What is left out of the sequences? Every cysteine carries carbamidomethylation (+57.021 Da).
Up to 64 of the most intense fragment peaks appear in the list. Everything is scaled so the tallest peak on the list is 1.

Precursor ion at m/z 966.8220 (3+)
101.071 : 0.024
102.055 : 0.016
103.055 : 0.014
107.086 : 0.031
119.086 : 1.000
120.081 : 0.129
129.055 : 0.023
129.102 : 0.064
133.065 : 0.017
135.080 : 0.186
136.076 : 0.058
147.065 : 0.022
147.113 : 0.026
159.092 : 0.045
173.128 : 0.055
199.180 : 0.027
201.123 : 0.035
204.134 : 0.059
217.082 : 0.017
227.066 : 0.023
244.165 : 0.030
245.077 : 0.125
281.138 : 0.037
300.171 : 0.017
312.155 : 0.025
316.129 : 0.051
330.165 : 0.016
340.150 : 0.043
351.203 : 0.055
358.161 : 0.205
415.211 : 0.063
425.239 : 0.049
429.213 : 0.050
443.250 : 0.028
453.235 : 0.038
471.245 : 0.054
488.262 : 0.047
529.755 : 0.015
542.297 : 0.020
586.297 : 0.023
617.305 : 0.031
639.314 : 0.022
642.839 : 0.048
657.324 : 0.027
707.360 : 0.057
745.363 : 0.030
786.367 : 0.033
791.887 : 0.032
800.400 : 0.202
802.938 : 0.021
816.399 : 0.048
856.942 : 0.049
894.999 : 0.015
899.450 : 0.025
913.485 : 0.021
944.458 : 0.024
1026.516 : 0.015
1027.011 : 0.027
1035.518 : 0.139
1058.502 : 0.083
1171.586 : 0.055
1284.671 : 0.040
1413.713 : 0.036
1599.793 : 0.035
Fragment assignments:
immonium Q: 101.07
immonium E: 102.06
immonium F: 120.08
y1-H2O+: 129.10
y1+: 147.11
immonium W: 159.09
y2+: 204.13
int EDL-H2O: 340.15
y3+: 351.20
int EDL: 358.16
int IWE: 429.21
int EDLI: 471.25
y4+: 488.26
y9++: 529.76
int LIWE: 542.30
y10++: 586.30
y5+: 617.31
y11++: 642.84
y12++: 707.36
y6+: 745.36
y13-NH3++: 791.89
y13++: 800.40
y7+: 816.40
y14++: 856.94
y15++: 913.49
y8+: 944.46
y17-H2O++: 1026.52
y17-NH3++: 1027.01
y17++: 1035.52
y9+: 1058.50
y10+: 1171.59
y11+: 1284.67
y12+: 1413.71
y13+: 1599.79
Assignment: (ac)-VARSMGGKEDLIWELLNQAQEHFGK - 0.95
Calculated monoisotopic mass: 2897.4494 Da
Error: -1.8 ppm
Intensity explained: 46%
Protein match: Serotransferrin (TF, P02787)
Position in protein: 271-295
Order taken from the database: V1-K8, E9-D10

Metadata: The sample material stems from Homo sapiens. Recorded for this sample: material: blood plasma; clinical group: obesity; extract: undepleted plasma digest. MS2 fragmentation method: HCD.